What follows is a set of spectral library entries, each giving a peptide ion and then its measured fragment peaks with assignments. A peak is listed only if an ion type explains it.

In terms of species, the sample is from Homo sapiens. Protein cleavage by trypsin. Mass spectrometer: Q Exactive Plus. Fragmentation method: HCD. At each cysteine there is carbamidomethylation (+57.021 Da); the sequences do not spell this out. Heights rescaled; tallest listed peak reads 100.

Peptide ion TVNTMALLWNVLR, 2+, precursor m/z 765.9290
m_z=104.053 I=11.6 assignment=Imm-M;
m_z=157.133 I=4.0 assignment=int AL-CO;
m_z=158.092 I=4.6 assignment=y1-NH3;
m_z=159.091 I=3.9 assignment=Imm-W;
m_z=173.128 I=100.0 assignment=a2;
m_z=175.119 I=37.4 assignment=y1;
m_z=185.128 I=3.7 assignment=int AL;
m_z=188.103 I=11.4 assignment=int NT-CO;
m_z=198.087 I=27.0 assignment=int NT-H2O;
m_z=199.180 I=4.6 assignment=int LL-CO;
m_z=201.123 I=37.3 assignment=b2;
m_z=214.118 I=5.1 assignment=int VN;
m_z=216.098 I=31.9 assignment=int NT;
m_z=227.175 I=3.2 assignment=int LL;
m_z=271.176 I=4.0 assignment=y2-NH3;
m_z=288.203 I=13.8 assignment=y2;
m_z=297.155 I=5.6 assignment=b3-H2O;
m_z=301.131 I=7.0 assignment=int WN;
m_z=315.167 I=12.8 assignment=b3;
m_z=329.127 I=6.8 assignment=int NTM-H2O;
m_z=347.139 I=6.2 assignment=int NTM;
m_z=387.272 I=5.4 assignment=y3;
m_z=398.203 I=13.3 assignment=b4-H2O;
m_z=416.215 I=12.3 assignment=b4;
m_z=418.174 I=9.3 assignment=int NTMA;
m_z=484.288 I=5.9 assignment=y4-NH3;
m_z=501.313 I=29.2 assignment=y4;
m_z=529.243 I=6.2 assignment=b5-H2O;
m_z=600.282 I=6.1 assignment=b6-H2O;
m_z=670.368 I=3.4 assignment=y5-NH3;
m_z=687.393 I=67.1 assignment=y5;
m_z=713.365 I=3.3 assignment=b7-H2O;
m_z=800.478 I=54.9 assignment=y6;
m_z=913.561 I=55.1 assignment=y7;
m_z=967.572 I=3.2 assignment=y8-NH3;
m_z=984.597 I=93.2 assignment=y8;
m_z=1115.639 I=34.9 assignment=y9;
m_z=1216.684 I=24.5 assignment=y10;
m_z=1313.698 I=8.0 assignment=y11-NH3;
m_z=1330.728 I=38.4 assignment=y11
Probability: 99%

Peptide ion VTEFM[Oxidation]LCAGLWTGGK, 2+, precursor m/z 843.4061
m_z=102.055 I=9.6 assignment=Imm-E;
m_z=104.053 I=9.4 assignment=Imm-M;
m_z=120.081 I=100.0 assignment=Imm-F;
m_z=129.102 I=40.5 assignment=y1-H2O;
m_z=130.086 I=15.9 assignment=y1-NH3;
m_z=147.113 I=28.7 assignment=y1;
m_z=159.092 I=24.9 assignment=Imm-W;
m_z=173.129 I=20.6 assignment=a2;
m_z=183.112 I=17.9 assignment=b2-H2O;
m_z=186.124 I=5.6 assignment=y2-H2O;
m_z=187.108 I=6.8 assignment=y2-NH3;
m_z=201.123 I=20.7 assignment=b2;
m_z=242.149 I=10.8 assignment=int AGL;
m_z=261.157 I=9.9 assignment=y3;
m_z=312.155 I=12.2 assignment=b3-H2O;
m_z=362.206 I=11.5 assignment=y4;
m_z=548.285 I=8.8 assignment=y5;
m_z=718.389 I=7.6 assignment=y7;
m_z=772.397 I=5.8 assignment=y8-NH3;
m_z=789.424 I=6.7 assignment=y8;
m_z=949.460 I=11.6 assignment=y9;
m_z=1062.548 I=8.4 assignment=y10
Probability: 99%